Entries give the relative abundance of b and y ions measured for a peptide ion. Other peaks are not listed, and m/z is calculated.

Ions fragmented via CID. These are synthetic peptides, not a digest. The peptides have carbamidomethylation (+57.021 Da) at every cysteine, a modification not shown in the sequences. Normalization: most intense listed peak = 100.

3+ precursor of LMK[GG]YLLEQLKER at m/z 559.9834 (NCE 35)
<pre>
    175.119 [2.0] = y(1)
    216.632 [8.0] = y(3)++
    245.132 [4.0] = b(2)
    273.174 [1.0] = y(4)++
    304.162 [3.0] = y(2)
    337.203 [2.0] = y(5)++
    401.725 [5.0] = y(6)++
    432.257 [8.0] = y(3)
    458.267 [11.0] = y(7)++
    487.270 [15.0] = b(3)
    503.276 [10.0] = b(7)++
    514.809 [13.0] = y(8)++
    545.341 [12.0] = y(4)
    596.340 [34.0] = y(9)++
    650.333 [3.0] = b(4)
    673.399 [6.0] = y(5)
    687.894 [1.0] = b(10)++
    717.409 [100.0] = y(10)++
    752.416 [2.0] = b(11)++
    763.417 [4.0] = b(5)
    782.929 [20.0] = y(11)++
    802.442 [5.0] = y(6)
    876.501 [3.0] = b(6)
    915.526 [2.0] = y(7)
    1005.544 [2.0] = b(7)
</pre>

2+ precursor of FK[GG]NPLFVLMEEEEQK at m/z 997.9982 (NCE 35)
<pre>
    390.214 [18.0] = b(2)
    404.214 [2.0] = y(3)
    504.257 [43.0] = b(3)
    533.257 [5.0] = y(4)
    567.771 [1.0] = y(9)++
    601.309 [1.0] = b(4)
    662.299 [11.0] = y(5)
    667.352 [2.0] = b(10)++
    697.847 [2.0] = y(11)++
    714.393 [13.0] = b(5)
    731.874 [1.0] = b(11)++
    746.374 [4.0] = y(12)++
    791.342 [24.0] = y(6)
    796.395 [1.0] = b(12)++
    803.395 [2.0] = y(13)++
    860.916 [2.0] = b(13)++
    861.462 [27.0] = b(6)
    922.382 [34.0] = y(7)
    924.945 [7.0] = b(14)++
    960.530 [42.0] = b(7)
    1035.466 [63.0] = y(8)
    1073.614 [25.0] = b(8)
    1134.535 [52.0] = y(9)
    1204.655 [16.0] = b(9)
    1281.603 [36.0] = y(10)
    1333.697 [10.0] = b(10)
    1394.687 [4.0] = y(11)
    1462.740 [5.0] = b(11)
    1491.740 [100.0] = y(12)
    1591.782 [5.0] = b(12)
    1605.783 [70.0] = y(13)
    1720.825 [6.0] = b(13)
    1848.884 [1.0] = b(14)
</pre>

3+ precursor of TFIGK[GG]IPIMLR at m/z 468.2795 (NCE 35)
<pre>
    249.123 [31.0] = b(2)
    288.203 [2.0] = y(2)
    315.194 [93.0] = y(5)++
    362.207 [10.0] = b(3)
    371.736 [6.0] = y(6)++
    387.729 [34.0] = b(6)++
    419.229 [18.0] = b(4)
    436.255 [7.0] = b(7)++
    492.797 [7.0] = b(8)++
    521.315 [28.0] = y(8)++
    532.328 [9.0] = y(4)
    577.858 [100.0] = y(9)++
    614.860 [13.0] = b(10)++
    629.380 [65.0] = y(5)
    651.392 [2.0] = y(10)++
    661.367 [8.0] = b(5)
    742.464 [2.0] = y(6)
    774.451 [27.0] = b(6)
</pre>

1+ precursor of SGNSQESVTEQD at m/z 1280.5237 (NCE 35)
<pre>
    474.194 [6.0] = b(5)
    492.194 [4.0] = y(4)
    591.262 [4.0] = y(5)
    603.237 [18.0] = b(6)
    678.294 [20.0] = y(6)
    690.269 [6.0] = b(7)
    789.337 [51.0] = b(8)
    807.337 [14.0] = y(7)
    890.385 [24.0] = b(9)
    935.395 [10.0] = y(8)
    1019.428 [67.0] = b(10)
    1022.427 [11.0] = y(9)
    1136.470 [7.0] = y(10)
    1147.486 [100.0] = b(11)
    1193.492 [2.0] = y(11)
</pre>

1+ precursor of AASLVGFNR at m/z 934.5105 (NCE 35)
<pre>
    289.162 [7.9] = y(2)
    343.198 [47.4] = b(4)
    436.230 [47.4] = y(3)
    442.266 [71.0] = b(5)
    493.252 [89.5] = y(4)
    499.287 [23.7] = b(6)
    592.320 [100.0] = y(5)
    646.356 [65.8] = b(7)
    705.404 [86.9] = y(6)
    760.399 [42.1] = b(8)
    792.436 [57.9] = y(7)
    863.473 [26.3] = y(8)
</pre>

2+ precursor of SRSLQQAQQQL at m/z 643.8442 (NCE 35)
<pre>
    244.140 [5.0] = b(2)
    260.160 [5.0] = y(2)
    331.172 [2.0] = b(3)
    350.690 [1.0] = b(6)++
    388.219 [10.0] = y(3)
    444.257 [9.0] = b(4)
    450.238 [4.0] = b(8)++
    514.268 [14.0] = b(9)++
    516.278 [10.0] = y(4)
    572.315 [28.0] = b(5)
    578.297 [100.0] = b(10)++
    587.315 [19.0] = y(5)
    600.328 [7.0] = y(10)++
    700.374 [20.0] = b(6)
    715.373 [10.0] = y(6)
    771.411 [24.0] = b(7)
    843.432 [7.0] = y(7)
    899.469 [34.0] = b(8)
    956.516 [1.0] = y(8)
    1027.528 [26.0] = b(9)
    1043.548 [5.0] = y(9)
    1155.587 [1.0] = b(10)
</pre>

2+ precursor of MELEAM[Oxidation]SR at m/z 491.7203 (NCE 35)
<pre>
    261.090 [46.0] = b(2)
    262.151 [9.0] = y(2)
    361.679 [10.0] = y(6)++
    374.174 [18.0] = b(3)
    409.186 [8.0] = y(3)
    426.200 [3.0] = y(7)++
    480.223 [25.0] = y(4)
    503.217 [7.0] = b(4)
    574.254 [3.0] = b(5)
    609.266 [38.0] = y(5)
    721.290 [3.0] = b(6)
    722.350 [100.0] = y(6)
    808.322 [1.0] = b(7)
    851.393 [10.0] = y(7)
</pre>

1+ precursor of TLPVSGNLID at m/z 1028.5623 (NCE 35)
<pre>
    618.309 [10.0] = y(6)
    669.357 [2.0] = b(7)
    782.441 [18.0] = b(8)
    814.430 [100.0] = y(8)
    895.525 [28.0] = b(9)
</pre>

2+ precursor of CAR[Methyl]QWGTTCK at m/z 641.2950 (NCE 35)
<pre>
    232.075 [3.0] = b(2)
    307.143 [56.0] = y(2)
    358.668 [2.0] = b(5)++
    387.179 [3.0] = b(6)++
    402.192 [17.0] = b(3)
    408.191 [37.0] = y(3)
    437.703 [3.0] = b(7)++
    440.703 [6.0] = y(7)++
    488.227 [9.0] = b(8)++
    509.239 [19.0] = y(4)
    525.761 [16.0] = y(8)++
    530.250 [22.0] = b(4)
    561.280 [9.0] = y(9)++
    566.260 [55.0] = y(5)
    568.242 [11.0] = b(9)++
    716.330 [60.0] = b(5)
    752.340 [22.0] = y(6)
    773.351 [36.0] = b(6)
    874.399 [62.0] = b(7)
    880.398 [18.0] = y(7)
    975.447 [100.0] = b(8)
    1050.515 [2.0] = y(8)
    1135.477 [48.0] = b(9)
</pre>

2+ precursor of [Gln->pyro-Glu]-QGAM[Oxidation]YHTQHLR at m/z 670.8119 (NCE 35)
<pre>
    240.098 [3.0] = b(3)
    288.203 [17.0] = y(2)
    387.133 [43.0] = b(4)
    396.217 [12.0] = y(6)++
    425.262 [48.0] = y(3)
    458.685 [20.0] = b(8)++
    477.749 [21.0] = y(7)++
    527.214 [9.0] = b(9)++
    550.197 [13.0] = b(5)
    551.267 [15.0] = y(8)++
    553.320 [49.0] = y(4)
    583.756 [6.0] = b(10)++
    586.785 [13.0] = y(9)++
    615.296 [6.0] = y(10)++
    654.368 [100.0] = y(5)
    687.255 [24.0] = b(6)
    788.303 [21.0] = b(7)
    791.427 [56.0] = y(6)
    916.362 [17.0] = b(8)
    954.490 [21.0] = y(7)
    1053.421 [15.0] = b(9)
    1101.526 [1.0] = y(8)
    1166.505 [20.0] = b(10)
</pre>

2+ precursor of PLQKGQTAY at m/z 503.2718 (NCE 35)
<pre>
    182.081 [61.5] = y(1)
    211.144 [39.7] = b(2)
    253.118 [23.1] = y(2)
    326.692 [11.5] = b(6)++
    334.174 [1.3] = y(6)++
    339.203 [39.7] = b(3)
    354.166 [15.4] = y(3)
    377.216 [11.5] = b(7)++
    398.203 [44.9] = y(7)++
    412.735 [100.0] = b(8)++
    454.745 [26.9] = y(8)++
    467.298 [21.8] = b(4)
    482.225 [6.4] = y(4)
    524.319 [6.4] = b(5)
    539.246 [5.1] = y(5)
    652.378 [32.1] = b(6)
    667.341 [33.3] = y(6)
    753.425 [33.3] = b(7)
    795.400 [92.3] = y(7)
    824.462 [62.8] = b(8)
    908.484 [17.9] = y(8)
</pre>

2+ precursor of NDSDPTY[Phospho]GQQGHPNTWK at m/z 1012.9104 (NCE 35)
<pre>
    333.192 [2.0] = y(2)
    434.240 [2.0] = y(3)
    484.241 [2.0] = y(8)++
    529.189 [3.0] = b(5)
    630.237 [4.0] = b(6)
    645.336 [48.0] = y(5)
    739.273 [3.0] = b(13)++
    748.820 [13.0] = y(12)++
    782.394 [4.0] = y(6)
    796.294 [2.0] = b(14)++
    797.346 [100.0] = y(13)++
    839.416 [11.0] = y(7)
    846.818 [5.0] = b(15)++
    854.859 [10.0] = y(14)++
    873.266 [12.0] = b(7)
    898.375 [38.0] = y(15)++
    930.288 [4.0] = b(8)
    939.858 [14.0] = b(16)++
    955.889 [12.0] = y(16)++
    967.474 [9.0] = y(8)
    1058.346 [5.0] = b(9)
    1095.533 [2.0] = y(9)
    1152.554 [26.0] = y(10)
    1186.405 [8.0] = b(10)
    1243.426 [5.0] = b(11)
    1380.485 [34.0] = b(12)
    1395.584 [3.0] = y(11)
    1496.632 [1.0] = y(12)
    1591.581 [5.0] = b(14)
    1593.685 [4.0] = y(13)
</pre>

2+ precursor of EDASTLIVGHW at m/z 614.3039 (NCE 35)
<pre>
    205.097 [18.0] = y(1)
    245.077 [3.0] = b(2)
    306.169 [7.0] = y(5)++
    316.114 [11.0] = b(3)
    342.156 [10.0] = y(2)
    362.711 [2.0] = y(6)++
    399.178 [50.0] = y(3)
    403.146 [3.0] = b(4)
    456.751 [6.0] = y(8)++
    492.269 [10.0] = y(9)++
    498.246 [100.0] = y(4)
    504.194 [14.0] = b(5)
    512.259 [43.0] = b(10)++
    549.783 [4.0] = y(10)++
    724.414 [15.0] = y(6)
    730.362 [14.0] = b(7)
    825.462 [10.0] = y(7)
    829.430 [13.0] = b(8)
    886.452 [3.0] = b(9)
    912.494 [7.0] = y(8)
    983.531 [6.0] = y(9)
    1023.511 [26.0] = b(10)
</pre>

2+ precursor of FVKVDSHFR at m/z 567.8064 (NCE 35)
<pre>
    175.119 [6.0] = y(1)
    247.144 [3.0] = b(2)
    322.187 [4.0] = y(2)
    375.239 [4.0] = b(3)
    380.690 [2.0] = y(6)++
    407.216 [1.0] = b(7)++
    444.738 [100.0] = y(7)++
    459.246 [9.0] = y(3)
    474.307 [17.0] = b(4)
    480.751 [2.0] = b(8)++
    494.272 [14.0] = y(8)++
    546.278 [39.0] = y(4)
    589.334 [8.0] = b(5)
    661.305 [36.0] = y(5)
    676.366 [2.0] = b(6)
    760.374 [44.0] = y(6)
    813.425 [4.0] = b(7)
    888.469 [24.0] = y(7)
    960.494 [7.0] = b(8)
</pre>